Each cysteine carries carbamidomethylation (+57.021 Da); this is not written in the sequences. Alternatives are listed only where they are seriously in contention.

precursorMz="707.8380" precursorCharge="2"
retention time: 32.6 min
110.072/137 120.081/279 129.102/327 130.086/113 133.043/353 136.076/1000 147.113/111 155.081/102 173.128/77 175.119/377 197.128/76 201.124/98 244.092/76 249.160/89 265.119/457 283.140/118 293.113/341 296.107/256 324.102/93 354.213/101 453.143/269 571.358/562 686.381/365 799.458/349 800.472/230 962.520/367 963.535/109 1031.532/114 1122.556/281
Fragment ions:
133.043: imm C(cam)
136.076: imm Y
175.119: y1
265.119: a2
293.113: b2
296.107: int CY-CO
324.102: int CY
453.143: b3
571.358: y5
686.381: y6
799.458: y7
962.520: y8
1122.556: y9
Suggested sequence: YECYLDSPLVR (high, 99%)
Chemical formula: C63H95N15O20S; Precursor error: +1.1 ppm; Intensity explained: 70%; Protein's organism: Homo sapiens; Precursor neutral mass: 1413.661 Da; Order taken from the database: Y1-E2, S7-V10

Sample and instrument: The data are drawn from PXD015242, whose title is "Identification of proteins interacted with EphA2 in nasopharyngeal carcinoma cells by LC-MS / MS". Species sampled: Homo sapiens. Experimental condition: strain: 5-8F nasopharyngeal carcinoma cell line; material: cell lysate; health: nasopharyngeal carcinoma; extract: anti-EphA2 co-immunoprecipitate, SDS-PAGE in-gel tryptic digest. Protein cleavage by trypsin. Instrument: Q Exactive (fragmentation by HCD).